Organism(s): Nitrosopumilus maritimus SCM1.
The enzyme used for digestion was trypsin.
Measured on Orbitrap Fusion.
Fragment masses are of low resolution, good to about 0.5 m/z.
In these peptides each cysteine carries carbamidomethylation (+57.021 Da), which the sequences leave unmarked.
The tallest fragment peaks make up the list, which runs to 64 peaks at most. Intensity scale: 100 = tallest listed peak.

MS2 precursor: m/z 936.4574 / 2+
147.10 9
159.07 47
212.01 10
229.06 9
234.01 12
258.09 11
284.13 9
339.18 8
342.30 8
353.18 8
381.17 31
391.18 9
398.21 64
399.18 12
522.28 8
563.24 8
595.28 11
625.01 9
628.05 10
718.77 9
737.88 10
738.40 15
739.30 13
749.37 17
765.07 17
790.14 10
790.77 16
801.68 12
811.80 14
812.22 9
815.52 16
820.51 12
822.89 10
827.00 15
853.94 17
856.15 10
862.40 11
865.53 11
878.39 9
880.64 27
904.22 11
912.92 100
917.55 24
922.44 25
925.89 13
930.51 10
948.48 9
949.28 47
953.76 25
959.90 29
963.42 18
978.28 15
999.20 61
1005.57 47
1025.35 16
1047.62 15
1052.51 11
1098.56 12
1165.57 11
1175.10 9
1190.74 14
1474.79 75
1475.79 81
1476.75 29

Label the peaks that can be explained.
147.10 y1 +K
391.18 y3 +DE
563.24 y5 +GD
749.37 y6 +W
862.40 y7 +L
963.42 y8 +T
595.28 y10^2 +LL
1474.79 y13 +PGM
737.88 y13^2
212.01 b2 +NP
398.21 b3 +W
258.09 y2-18
381.17 b3-17
159.07 imm(W)
399.18 b3 iso1
1475.79 y13 iso1

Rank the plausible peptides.
NPWPGMLLTLWGDDEK (prob. 99%)

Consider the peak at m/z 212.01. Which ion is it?
That's b2 at m/z 212.01, in other words the first 2 residues (NP), charge 1+.